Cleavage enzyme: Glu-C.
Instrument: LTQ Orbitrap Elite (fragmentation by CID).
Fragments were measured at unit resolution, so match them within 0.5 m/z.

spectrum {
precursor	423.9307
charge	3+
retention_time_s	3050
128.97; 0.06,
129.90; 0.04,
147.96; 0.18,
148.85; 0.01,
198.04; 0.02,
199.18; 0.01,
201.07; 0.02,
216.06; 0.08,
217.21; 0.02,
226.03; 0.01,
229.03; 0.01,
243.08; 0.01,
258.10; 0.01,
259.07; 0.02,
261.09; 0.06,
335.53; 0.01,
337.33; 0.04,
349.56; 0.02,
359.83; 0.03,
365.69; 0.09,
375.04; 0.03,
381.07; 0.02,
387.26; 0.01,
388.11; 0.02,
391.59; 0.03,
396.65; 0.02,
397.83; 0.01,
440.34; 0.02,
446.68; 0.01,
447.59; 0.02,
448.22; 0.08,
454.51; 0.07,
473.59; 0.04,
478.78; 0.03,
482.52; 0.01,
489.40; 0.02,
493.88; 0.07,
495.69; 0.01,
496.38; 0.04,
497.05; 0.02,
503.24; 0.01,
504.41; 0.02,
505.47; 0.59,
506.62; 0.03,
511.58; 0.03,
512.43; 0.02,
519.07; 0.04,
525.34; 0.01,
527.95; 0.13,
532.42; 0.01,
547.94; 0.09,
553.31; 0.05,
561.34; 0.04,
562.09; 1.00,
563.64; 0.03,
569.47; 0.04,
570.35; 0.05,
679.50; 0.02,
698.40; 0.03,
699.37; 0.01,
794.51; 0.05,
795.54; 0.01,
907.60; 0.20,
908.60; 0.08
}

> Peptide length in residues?
11 amino acid residues.

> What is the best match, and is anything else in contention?
SKPKKVLLDIE
Confidence: almost certain, 99%

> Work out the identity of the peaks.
{"y1": 147.96, "b2-H2O": 198.04, "b2": 216.06, "y2": 261.09, "b9²⁺": 505.47, "y9²⁺": 527.95, "b10²⁺": 562.09, "b5": 569.47}

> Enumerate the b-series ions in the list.
b2, b5, b9 and b10.

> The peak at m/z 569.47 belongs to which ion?
Peak at m/z 569.47, assigned b5: the first 5 residues (SKPKK), charge 1+.